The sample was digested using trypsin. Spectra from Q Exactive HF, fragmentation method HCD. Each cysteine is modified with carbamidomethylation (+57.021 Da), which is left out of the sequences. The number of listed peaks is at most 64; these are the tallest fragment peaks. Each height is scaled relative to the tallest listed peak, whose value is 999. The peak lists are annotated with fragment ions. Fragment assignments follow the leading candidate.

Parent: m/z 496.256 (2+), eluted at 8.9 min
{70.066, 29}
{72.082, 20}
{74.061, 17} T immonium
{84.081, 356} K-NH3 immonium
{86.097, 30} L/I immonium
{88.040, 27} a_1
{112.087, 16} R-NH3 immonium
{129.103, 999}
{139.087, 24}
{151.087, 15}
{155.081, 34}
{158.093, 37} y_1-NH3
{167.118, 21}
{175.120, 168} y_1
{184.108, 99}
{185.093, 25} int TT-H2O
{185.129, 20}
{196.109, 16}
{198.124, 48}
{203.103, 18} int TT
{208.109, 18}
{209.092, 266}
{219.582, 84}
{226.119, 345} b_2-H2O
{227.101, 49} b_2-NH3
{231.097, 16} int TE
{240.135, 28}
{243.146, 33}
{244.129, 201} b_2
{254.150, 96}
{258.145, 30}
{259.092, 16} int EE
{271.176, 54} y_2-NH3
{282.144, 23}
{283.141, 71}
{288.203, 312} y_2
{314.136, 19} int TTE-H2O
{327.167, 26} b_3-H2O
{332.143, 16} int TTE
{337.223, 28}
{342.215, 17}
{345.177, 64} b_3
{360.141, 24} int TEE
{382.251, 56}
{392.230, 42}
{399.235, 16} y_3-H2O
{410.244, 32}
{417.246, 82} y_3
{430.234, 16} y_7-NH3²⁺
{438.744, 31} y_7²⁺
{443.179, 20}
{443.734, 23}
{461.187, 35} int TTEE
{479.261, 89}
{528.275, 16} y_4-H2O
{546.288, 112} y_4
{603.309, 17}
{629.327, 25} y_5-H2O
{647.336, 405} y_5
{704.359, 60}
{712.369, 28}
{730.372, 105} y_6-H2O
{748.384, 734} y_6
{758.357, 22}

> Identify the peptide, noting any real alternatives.
1. DKTTEEIR: very strong

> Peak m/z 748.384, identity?
m/z 748.384 = y_6; the last 6 residues (TTEEIR), charge 1+.